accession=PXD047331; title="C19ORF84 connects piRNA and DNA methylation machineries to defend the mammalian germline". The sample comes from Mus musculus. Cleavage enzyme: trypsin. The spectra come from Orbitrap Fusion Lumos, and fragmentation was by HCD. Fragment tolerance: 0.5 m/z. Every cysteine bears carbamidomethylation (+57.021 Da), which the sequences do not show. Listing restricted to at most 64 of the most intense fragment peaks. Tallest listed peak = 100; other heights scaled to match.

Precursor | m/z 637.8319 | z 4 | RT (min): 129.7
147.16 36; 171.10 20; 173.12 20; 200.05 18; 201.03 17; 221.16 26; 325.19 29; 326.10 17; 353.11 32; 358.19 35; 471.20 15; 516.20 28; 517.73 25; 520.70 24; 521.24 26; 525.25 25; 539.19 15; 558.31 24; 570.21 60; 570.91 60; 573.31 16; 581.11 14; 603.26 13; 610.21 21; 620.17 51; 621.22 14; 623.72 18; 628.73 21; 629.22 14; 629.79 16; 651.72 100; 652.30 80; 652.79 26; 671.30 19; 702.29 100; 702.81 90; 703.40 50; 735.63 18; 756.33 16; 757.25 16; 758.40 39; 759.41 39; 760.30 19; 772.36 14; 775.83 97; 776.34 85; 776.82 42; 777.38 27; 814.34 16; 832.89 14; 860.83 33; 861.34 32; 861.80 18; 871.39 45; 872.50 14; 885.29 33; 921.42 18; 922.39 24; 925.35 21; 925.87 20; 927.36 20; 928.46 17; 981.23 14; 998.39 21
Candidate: GLAQEAEEGLFTYVFRPSQHIR (confidence 0.90)
Modifications: none; Chemical formula: C115H174N32O34; Error: +4.5 ppm; Cleavages seen: 8 of 21; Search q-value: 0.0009; Taxon: Mus musculus; Neutral mass: 2547.298 Da; Order not shown by the fragments: G1-L2, A3-A6, Y13-R22
Fragment annotation: b2 at 171.10, y12(3+) at 517.73, b6 at 570.21, b11(2+) at 573.31, b12(2+) at 623.72, y11(2+) at 702.29, y12(2+) at 775.83, y13(2+) at 832.89, y14(2+) at 860.83, b9 at 885.29, y15(2+) at 925.35, b10 at 998.39